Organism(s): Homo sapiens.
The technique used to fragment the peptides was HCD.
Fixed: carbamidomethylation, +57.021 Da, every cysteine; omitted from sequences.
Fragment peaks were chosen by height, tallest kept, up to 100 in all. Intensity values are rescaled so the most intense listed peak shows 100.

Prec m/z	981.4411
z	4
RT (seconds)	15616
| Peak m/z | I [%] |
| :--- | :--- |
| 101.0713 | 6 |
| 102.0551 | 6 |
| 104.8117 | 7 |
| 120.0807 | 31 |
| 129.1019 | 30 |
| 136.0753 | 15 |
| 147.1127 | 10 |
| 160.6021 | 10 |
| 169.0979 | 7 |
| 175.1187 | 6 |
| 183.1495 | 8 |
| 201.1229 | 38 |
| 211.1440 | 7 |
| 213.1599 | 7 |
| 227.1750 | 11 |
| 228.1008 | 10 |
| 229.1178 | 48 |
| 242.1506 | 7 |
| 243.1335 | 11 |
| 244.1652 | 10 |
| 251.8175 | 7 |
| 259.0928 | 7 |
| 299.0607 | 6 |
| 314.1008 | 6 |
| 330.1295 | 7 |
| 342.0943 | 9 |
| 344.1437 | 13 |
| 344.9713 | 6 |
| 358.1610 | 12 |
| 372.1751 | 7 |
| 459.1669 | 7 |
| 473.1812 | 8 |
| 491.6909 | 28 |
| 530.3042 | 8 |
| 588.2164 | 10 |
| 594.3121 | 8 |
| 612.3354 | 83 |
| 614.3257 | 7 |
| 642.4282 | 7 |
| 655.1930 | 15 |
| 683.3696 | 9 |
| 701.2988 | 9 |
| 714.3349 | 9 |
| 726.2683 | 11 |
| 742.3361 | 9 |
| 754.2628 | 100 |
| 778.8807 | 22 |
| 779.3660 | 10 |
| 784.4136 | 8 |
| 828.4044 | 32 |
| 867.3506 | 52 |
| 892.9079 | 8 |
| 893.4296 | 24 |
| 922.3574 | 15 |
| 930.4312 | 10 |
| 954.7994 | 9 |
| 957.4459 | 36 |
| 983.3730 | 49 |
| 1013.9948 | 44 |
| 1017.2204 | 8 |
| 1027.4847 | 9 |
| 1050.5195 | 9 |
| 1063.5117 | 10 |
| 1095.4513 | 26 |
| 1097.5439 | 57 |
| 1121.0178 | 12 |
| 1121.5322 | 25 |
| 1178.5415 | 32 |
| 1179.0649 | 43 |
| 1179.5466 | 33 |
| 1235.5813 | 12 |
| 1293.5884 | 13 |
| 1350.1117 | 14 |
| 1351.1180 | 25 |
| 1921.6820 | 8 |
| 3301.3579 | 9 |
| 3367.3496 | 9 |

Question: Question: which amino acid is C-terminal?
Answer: K, that is, lysine.

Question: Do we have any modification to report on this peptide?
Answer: The answer is no.

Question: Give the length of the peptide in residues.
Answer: The peptide is 36 residues long.

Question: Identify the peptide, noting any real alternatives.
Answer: DGHDDDVIDIEDDLDDVIEEVEDSKPDTTAPPSSPK, secure

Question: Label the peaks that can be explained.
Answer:
* 754.2628 = b7
* 612.3354 = y6
* 1097.5439 = y11
* 867.3506 = b8
* 229.1178 = internal ID
* 1013.9948 = y19++
* 201.1229 = internal ID-CO
* 957.4459 = y18++
* 1178.5415 = y22++
* 828.4044 = y16++
* 129.1019 = y1-H2O
* 491.6909 = b9++
* 1095.4513 = b10
* 778.8807 = y15++
* 655.1930 = b6
* 1350.1117 = y25++
* 344.1437 = internal DDL
* 358.1610 = internal DIE
* 726.2683 = a7
* 243.1335 = internal IE
* 244.1652 = y2
* 147.1127 = y1
* 1063.5117 = y20++
* 683.3696 = y7
* 784.4136 = y8
* 459.1669 = internal DDLD
* 372.1751 = internal IEE
* 259.0928 = internal EE
* 330.1295 = internal DDV
* 169.0979 = internal AP
* 213.1599 = internal VI
* 102.0551 = immonium E

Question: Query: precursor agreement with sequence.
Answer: The expected m/z is 981.4395, making the error +1.7 ppm.

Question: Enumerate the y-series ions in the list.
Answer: y1, y2, y6, y7, y8, y11, y15, y16, y18, y19, y20, y22 and y25.

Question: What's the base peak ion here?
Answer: The ion observed at m/z 754.2628 is b7. It represents the first 7 residues (DGHDDDV), charge 1+.

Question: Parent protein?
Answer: Calnexin (CANX, P27824), residues 22 to 57.